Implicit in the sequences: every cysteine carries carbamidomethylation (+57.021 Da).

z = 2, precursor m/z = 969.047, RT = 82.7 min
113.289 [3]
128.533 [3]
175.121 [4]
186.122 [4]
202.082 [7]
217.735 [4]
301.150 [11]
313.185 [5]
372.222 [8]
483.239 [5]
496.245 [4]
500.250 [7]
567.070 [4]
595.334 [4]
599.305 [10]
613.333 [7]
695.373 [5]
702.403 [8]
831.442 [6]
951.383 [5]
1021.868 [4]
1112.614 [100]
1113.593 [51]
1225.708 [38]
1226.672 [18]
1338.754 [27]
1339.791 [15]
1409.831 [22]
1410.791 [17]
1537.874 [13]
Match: VSNVQAIIPALELANTQR
Assignment confidence: confident
Lower-ranked matches: nothing close
PTMs: none
Calculated mass: 1936.0742 Da
Explained intensity: 61%
Order taken from the database: V1-N3, P9-L11, L13-Q17
What each peak is:
y1 +R: 175.121
y6: 702.403
y7 +E: 831.442
y10 +PAL: 1112.614
y11 +I: 1225.708
y12 +I: 1338.754
y13 +A: 1409.831
y14 +Q: 1537.874
b3 +VSN: 301.150
b6 +VQA: 599.305
y4-18: 500.250
b7-17: 695.373
int SN: 202.082

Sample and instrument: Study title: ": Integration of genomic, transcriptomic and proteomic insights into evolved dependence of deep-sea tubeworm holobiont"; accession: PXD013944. Sample details: organism: Paraescarpia echinospica with endosymbiont; material: trophosome; setting: deep-sea cold seep. The protein sample was treated with trypsin for digestion. MS used: LTQ Orbitrap.